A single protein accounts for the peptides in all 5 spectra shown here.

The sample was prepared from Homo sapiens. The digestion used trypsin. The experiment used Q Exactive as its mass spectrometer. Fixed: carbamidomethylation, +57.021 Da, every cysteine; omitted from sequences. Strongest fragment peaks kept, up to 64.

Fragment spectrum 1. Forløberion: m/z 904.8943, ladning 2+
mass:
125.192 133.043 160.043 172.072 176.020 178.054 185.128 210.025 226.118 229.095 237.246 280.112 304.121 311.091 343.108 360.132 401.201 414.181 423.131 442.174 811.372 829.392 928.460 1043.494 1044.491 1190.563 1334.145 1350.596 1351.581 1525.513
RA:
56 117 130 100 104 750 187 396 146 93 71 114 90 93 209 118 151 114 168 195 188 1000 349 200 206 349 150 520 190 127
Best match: GNMGVCFDVPTTESER(+10.01) (confident)
Explained peaks:
m/z 829.392: y7
m/z 1350.596: y11
m/z 928.460: y8
m/z 1190.563: y10
m/z 343.108: b4-NH3
m/z 1044.491: y9 iso1
m/z 1043.494: y9
m/z 442.174: b5-NH3
m/z 811.372: y7-H2O
m/z 185.128: y1
m/z 423.131: int CFD
m/z 401.201: y3
m/z 360.132: b4
m/z 133.043: C(cam) immonium
m/z 172.072: b2

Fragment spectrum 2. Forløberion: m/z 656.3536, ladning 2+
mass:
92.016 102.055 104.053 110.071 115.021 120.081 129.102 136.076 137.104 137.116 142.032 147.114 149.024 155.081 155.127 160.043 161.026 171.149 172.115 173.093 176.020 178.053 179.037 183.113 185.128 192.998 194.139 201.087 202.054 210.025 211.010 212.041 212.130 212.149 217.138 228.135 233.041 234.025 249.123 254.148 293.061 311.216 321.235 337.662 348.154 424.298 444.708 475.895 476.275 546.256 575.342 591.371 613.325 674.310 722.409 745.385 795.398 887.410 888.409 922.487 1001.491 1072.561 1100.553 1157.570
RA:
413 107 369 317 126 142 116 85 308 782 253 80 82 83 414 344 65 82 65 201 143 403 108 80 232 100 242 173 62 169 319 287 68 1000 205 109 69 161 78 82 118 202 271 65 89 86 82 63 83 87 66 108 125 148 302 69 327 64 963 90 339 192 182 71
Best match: SR(+10.01)YEQVDLVGK(+8.01) (confident)
Explained peaks:
m/z 212.149: y2
m/z 888.409: b7
m/z 137.116: y1-H2O
m/z 155.127: y1
m/z 1001.491: b8
m/z 194.139: y2-H2O
m/z 311.216: y3
m/z 1072.561: a9
m/z 1100.553: b9
m/z 674.310: b5
m/z 102.055: E immonium
m/z 546.256: b4
m/z 424.298: y4
m/z 136.076: Y immonium
m/z 254.148: b2
m/z 444.708: b7++
m/z 1157.570: b10
m/z 337.662: b5++

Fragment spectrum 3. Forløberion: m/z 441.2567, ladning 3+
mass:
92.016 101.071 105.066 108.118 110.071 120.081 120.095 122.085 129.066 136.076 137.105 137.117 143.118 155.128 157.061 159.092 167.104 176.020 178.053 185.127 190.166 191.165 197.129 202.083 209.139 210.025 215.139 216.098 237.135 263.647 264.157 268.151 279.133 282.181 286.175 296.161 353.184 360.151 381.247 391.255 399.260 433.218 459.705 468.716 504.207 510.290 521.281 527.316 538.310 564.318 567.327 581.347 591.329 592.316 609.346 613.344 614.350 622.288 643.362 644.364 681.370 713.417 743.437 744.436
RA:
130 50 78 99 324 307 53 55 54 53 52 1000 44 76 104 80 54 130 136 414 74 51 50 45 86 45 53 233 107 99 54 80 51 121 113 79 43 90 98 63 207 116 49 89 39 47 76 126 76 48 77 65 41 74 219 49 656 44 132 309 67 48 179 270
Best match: K(+8.01)LSSNAVSQITR(+10.01) (confident)
Explained peaks:
m/z 614.350: y5
m/z 185.127: y1
m/z 609.346: b6
m/z 399.260: y3
m/z 527.316: y4
m/z 286.175: y2
m/z 381.247: y3-H2O
m/z 360.151: int SSNA
m/z 538.310: b5
m/z 521.281: b5-NH3
m/z 592.316: b6-NH3
m/z 581.347: a6
m/z 101.071: Q immonium
m/z 713.417: y6
m/z 510.290: y4-NH3
m/z 591.329: b6-H2O

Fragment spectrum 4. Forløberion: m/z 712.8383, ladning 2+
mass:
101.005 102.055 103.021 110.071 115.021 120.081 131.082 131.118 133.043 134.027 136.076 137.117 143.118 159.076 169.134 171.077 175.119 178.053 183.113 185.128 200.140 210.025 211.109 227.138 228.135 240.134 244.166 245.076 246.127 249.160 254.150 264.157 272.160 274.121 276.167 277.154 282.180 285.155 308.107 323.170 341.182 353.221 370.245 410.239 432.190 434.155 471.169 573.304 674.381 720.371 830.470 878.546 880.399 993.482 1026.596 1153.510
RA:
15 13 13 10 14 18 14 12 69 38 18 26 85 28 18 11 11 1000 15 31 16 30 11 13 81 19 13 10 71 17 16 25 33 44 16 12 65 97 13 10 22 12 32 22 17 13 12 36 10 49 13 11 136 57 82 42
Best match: TGICICFYQPR(+10.01) (confident)
Explained peaks:
m/z 880.399: y6
m/z 133.043: C(cam) immonium
m/z 282.180: y2
m/z 993.482: y7
m/z 720.371: y5
m/z 1153.510: y8
m/z 573.304: y4
m/z 272.160: b3
m/z 185.128: y1
m/z 159.076: b2
m/z 410.239: y3
m/z 136.076: Y immonium
m/z 120.081: F immonium
m/z 432.190: b4
m/z 254.150: b3-H2O
m/z 131.082: a2
m/z 244.166: a3
m/z 434.155: int CIC
m/z 471.169: int CFY

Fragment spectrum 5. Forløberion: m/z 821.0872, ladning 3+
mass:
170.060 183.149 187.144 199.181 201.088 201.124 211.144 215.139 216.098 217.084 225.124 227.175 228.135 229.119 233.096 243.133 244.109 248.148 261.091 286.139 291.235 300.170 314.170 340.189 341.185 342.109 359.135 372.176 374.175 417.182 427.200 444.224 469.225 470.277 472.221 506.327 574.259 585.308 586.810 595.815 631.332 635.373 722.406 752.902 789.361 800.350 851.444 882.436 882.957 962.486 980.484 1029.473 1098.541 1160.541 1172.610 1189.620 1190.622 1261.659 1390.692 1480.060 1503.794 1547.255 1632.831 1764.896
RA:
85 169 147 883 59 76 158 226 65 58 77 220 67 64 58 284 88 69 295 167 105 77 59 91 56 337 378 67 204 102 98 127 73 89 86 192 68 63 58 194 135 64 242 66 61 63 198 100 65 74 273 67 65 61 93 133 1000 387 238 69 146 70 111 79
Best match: LLWGDIMELEAPLEESESQK(+8.01)K(+8.01) (confident)
Explained peaks:
m/z 1190.622: y10
m/z 199.181: a2
m/z 1261.659: y11
m/z 359.135: int WGD
m/z 261.091: int ME
m/z 243.133: int EL
m/z 980.484: y8
m/z 722.406: y6
m/z 1390.692: y12
m/z 215.139: int EL-CO
m/z 227.175: b2
m/z 374.175: int IME
m/z 851.444: y7
m/z 595.815: y10++
m/z 506.327: y4
m/z 183.149: int PL-CO
m/z 286.139: int GDI
m/z 211.144: int PL
m/z 1503.794: y13
m/z 631.332: y11++
m/z 1632.831: y14
m/z 291.235: y2
m/z 417.182: int GDIM
m/z 882.436: y15++
m/z 1172.610: y10-H2O
m/z 340.189: int PLE
m/z 470.277: b4
m/z 244.109: int WG
m/z 472.221: int LWGD
m/z 225.124: int EL-H2O
m/z 300.170: int LW
m/z 201.124: int DI-CO
m/z 962.486: y8-H2O
m/z 372.176: int ELE
m/z 216.098: int SQ
m/z 635.373: y5
m/z 229.119: int DI
m/z 585.308: b5
m/z 314.170: int LEA
m/z 201.088: int EA
m/z 217.084: int ES
m/z 586.810: y10-H2O++
m/z 233.096: int ME-CO

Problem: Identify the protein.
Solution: ATP-dependent RNA helicase DDX50 (DDX50, Q9BQ39).

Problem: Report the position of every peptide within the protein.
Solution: LLWGDIMELEAPLEESESQKK (5-25), SRYEQVDLVGK (343-353), TGICICFYQPR (485-495), KLSSNAVSQITR (611-622), GNMGVCFDVPTTESER (628-643).

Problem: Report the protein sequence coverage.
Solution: 71 of 737 residues (10%).